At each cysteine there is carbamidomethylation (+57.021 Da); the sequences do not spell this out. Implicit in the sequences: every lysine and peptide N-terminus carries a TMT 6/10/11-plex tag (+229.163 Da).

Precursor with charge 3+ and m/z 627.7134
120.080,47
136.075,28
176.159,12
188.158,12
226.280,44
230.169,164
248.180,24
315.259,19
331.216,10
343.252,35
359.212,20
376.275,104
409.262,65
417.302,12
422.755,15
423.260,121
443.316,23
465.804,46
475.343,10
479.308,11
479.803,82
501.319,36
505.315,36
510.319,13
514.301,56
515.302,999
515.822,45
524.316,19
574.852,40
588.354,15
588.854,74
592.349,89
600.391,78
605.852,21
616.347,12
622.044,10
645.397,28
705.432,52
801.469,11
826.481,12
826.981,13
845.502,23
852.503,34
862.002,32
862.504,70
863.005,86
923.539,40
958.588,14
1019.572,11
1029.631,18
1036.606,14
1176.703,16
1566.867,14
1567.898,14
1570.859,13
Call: EKEIAFLSEK (confidence 0.99)
Modified residues: only the fixed ones | Precursor error: -2.3 ppm | Backbone bonds with an ion: 8 of 9 | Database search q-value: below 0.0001
Ion assignments:
120.080,47 imm F
136.075,28 n/a
176.159,12 n/a
188.158,12 n/a
226.280,44 n/a
230.169,164 cleaved tag
248.180,24 n/a
315.259,19 n/a
331.216,10 a1
343.252,35 n/a
359.212,20 b1
376.275,104 y1
409.262,65 n/a
417.302,12 n/a
422.755,15 n/a
423.260,121 b3^2+
443.316,23 n/a
465.804,46 n/a
475.343,10 n/a
479.308,11 n/a
479.803,82 b4^2+
501.319,36 n/a
505.315,36 y2
510.319,13 n/a
514.301,56 n/a
515.302,999 n/a
515.822,45 n/a
524.316,19 n/a
574.852,40 n/a
588.354,15 n/a
588.854,74 b6^2+
592.349,89 y3
600.391,78 internal KEI
605.852,21 n/a
616.347,12 n/a
622.044,10 parent-NH3^3+
645.397,28 b7^2+
705.432,52 y4
801.469,11 n/a
826.481,12 n/a
826.981,13 n/a
845.502,23 b3
852.503,34 y5
862.002,32 n/a
862.504,70 n/a
863.005,86 n/a
923.539,40 y6
958.588,14 b4
1019.572,11 n/a
1029.631,18 b5
1036.606,14 n/a
1176.703,16 b6
1566.867,14 n/a
1567.898,14 n/a
1570.859,13 n/a

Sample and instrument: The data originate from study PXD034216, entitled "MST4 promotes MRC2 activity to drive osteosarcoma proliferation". This sample is of Homo sapiens origin. Recorded for this sample: strain: SaOS-2; material: osteosarcoma cells; tmt mix: MST4 overexpression and empty vector control, three replicates each. The digesting enzyme was trypsin. Which instrument and fragmentation? Orbitrap Fusion and HCD.